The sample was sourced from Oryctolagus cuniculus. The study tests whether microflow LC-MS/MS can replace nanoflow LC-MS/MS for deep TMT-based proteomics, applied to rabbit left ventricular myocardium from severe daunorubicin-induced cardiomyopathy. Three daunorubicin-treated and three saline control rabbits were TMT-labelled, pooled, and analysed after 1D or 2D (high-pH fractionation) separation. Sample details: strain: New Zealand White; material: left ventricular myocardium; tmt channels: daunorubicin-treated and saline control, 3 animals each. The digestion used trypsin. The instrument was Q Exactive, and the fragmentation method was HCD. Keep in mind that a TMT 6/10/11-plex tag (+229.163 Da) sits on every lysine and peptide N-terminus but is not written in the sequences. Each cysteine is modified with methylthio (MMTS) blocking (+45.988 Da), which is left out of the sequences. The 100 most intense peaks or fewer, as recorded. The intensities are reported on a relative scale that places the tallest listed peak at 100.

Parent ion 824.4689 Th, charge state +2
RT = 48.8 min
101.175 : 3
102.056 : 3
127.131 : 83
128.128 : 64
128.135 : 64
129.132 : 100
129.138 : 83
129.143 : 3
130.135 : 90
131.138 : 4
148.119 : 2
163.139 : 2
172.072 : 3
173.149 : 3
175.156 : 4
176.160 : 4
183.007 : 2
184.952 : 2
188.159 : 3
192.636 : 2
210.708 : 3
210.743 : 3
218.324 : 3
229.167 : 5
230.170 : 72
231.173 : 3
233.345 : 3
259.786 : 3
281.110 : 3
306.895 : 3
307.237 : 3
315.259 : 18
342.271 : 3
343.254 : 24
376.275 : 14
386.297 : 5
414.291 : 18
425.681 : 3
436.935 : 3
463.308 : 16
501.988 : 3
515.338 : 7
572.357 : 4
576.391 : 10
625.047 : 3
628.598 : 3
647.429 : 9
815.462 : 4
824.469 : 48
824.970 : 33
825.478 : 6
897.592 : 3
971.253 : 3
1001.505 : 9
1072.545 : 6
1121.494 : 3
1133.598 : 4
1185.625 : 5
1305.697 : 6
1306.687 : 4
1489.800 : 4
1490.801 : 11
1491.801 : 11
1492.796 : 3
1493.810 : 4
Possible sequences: {"LATGGNEEALSK": 0.99}
Elemental formula: C65[13C]8H124N16[15N]2O24 | Calculated mass: 1646.9245 Da | Precursor mass error: -0.8 ppm | Explained intensity: 86% | Bonds covered: 8 of 11 | Protein's organism: Oryctolagus cuniculus | Measured neutral mass: 1646.923 Da
What each peak is: 102.056: E immonium | 127.131: reporter ion | 128.128: reporter ion | 128.135: reporter ion | 129.132: reporter ion | 129.138: reporter ion | 129.143: reporter ion | 130.135: reporter ion | 131.138: reporter ion | 172.072: GN internal | 230.170: cleaved tag | 231.173: cleaved tag isotope | 315.259: a1 | 343.254: b1 | 376.275: y1 | 386.297: a2 | 414.291: b2 | 463.308: y2 | 515.338: b3 | 572.357: b4 | 576.391: y3 | 647.429: y4 | 815.462: prec-18(2+) | 824.469: prec(2+) | 824.970: prec(2+) isotope | 825.478: prec(2+) 2nd isotope | 1001.505: b8 | 1072.545: b9 | 1133.598: y9 | 1185.625: b10